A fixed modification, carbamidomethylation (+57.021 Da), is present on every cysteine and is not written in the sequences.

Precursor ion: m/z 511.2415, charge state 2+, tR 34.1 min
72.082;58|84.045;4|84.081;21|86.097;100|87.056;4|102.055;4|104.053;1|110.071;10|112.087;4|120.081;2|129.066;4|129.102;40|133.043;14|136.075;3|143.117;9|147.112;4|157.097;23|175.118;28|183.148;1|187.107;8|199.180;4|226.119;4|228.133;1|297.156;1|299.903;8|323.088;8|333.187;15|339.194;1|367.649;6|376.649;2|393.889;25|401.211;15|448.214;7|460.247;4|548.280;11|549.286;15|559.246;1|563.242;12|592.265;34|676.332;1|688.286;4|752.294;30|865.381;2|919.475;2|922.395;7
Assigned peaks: imm(L/I) (86.097), imm(V) (72.082), a2 (129.102), y6 (592.265), y7 (752.294), y1 (175.118), b2 (157.097), y3 (333.187), imm(C(cam)) (133.043), y9 (922.395), y4 (448.214), y7-18^2+ (367.649), imm(R-17) (112.087), y7^2+ (376.649), y8 (865.381)
ID: VGLCGSDTGR
Certainty: 0.99
Modifications: only the fixed ones | Elemental formula: C39H68N14O16S | Bonds covered: 7 of 9 | Precursor neutral mass: 1020.468 Da | Order taken from the database: G5-S6, T8-G9

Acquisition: The material is from Arabidopsis thaliana. Sample conditions: strain: Col-0; material: roots; treatment: naphthyl acetic acid; dose: 5 µM; time: 3 days after treatment (17 days growth); medium: 0.3x Murashige and Skoog, 1% sucrose, liquid; extract: anti-GFP co-immunoprecipitation of crosslinked microsomes. Protein digestion was performed with trypsin. Data were collected on Q Exactive.